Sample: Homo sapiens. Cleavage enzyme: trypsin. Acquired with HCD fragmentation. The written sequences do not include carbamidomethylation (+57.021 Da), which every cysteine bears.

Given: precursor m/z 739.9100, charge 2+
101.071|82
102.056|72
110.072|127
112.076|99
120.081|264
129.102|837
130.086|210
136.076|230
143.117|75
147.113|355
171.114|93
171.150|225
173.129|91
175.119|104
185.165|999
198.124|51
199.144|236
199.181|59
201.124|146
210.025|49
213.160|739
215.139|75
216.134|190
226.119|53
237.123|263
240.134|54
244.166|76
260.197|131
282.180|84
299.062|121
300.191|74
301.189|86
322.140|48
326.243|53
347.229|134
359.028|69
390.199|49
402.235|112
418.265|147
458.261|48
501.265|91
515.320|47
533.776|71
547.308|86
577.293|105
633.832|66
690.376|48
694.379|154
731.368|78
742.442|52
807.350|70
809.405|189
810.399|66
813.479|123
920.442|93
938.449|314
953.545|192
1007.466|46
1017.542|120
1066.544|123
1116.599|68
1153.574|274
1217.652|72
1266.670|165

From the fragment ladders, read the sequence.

Precursor neutral mass is 1477.805 Da (m/z 739.9100, charge state 2+).

Starting from water plus a proton (19.018), the y series reads from the C-terminus:
y1 147.113: +128.095 = K
y2 260.197: +113.084 = L/I
y3 347.229: +87.032 = S
y4 418.265: +71.036 = A
y5 547.308: +129.043 = E
y6 694.379: +147.071 = F
y7 809.405: +115.026 = D
y8 938.449: +129.044 = E
y9 1066.544: +128.095 = K
y10 1153.574: +87.030 = S
y11 1266.670: +113.096 = L/I
Last y -> MH+ (whole peptide): 212.14 = possibly L/I + V

From the N-terminus, the b series, with one proton (1.007) as its origin:
b2 213.160: +212.153 = possibly L/I + V
b3 326.243: +113.083 = L/I

The steps fix [212.153]LSKEDFEASLK, where a mass stands for residues that they leave open. L = Leu or Ile.

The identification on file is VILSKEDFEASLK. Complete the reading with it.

Gap 212.153 -> VI (212.152)
Total: 1477.803 Da calculated, 1477.805 Da from the precursor.

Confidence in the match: secure
Ions assigned: 147.113 [y1] | 260.197 [y2] | 347.229 [y3] | 418.265 [y4] | 547.308 [y5] | 694.379 [y6] | 809.405 [y7] | 938.449 [y8] | 1066.544 [y9] | 533.776 [y9 2+] | 1153.574 [y10] | 577.293 [y10 2+] | 1266.670 [y11] | 633.832 [y11 2+] | 690.376 [y12 2+] | 213.160 [b2] | 326.243 [b3] | 129.102 [y1-H2O] | 130.086 [y1-NH3] | 920.442 [y8-H2O] | 185.165 [a2] | 173.129 [internal LS-CO] | 198.124 [internal SK-H2O] | 201.124 [internal LS] | 216.134 [internal SK] | 458.261 [internal LSKE] | 102.056 [imm. E] | 120.081 [imm. F]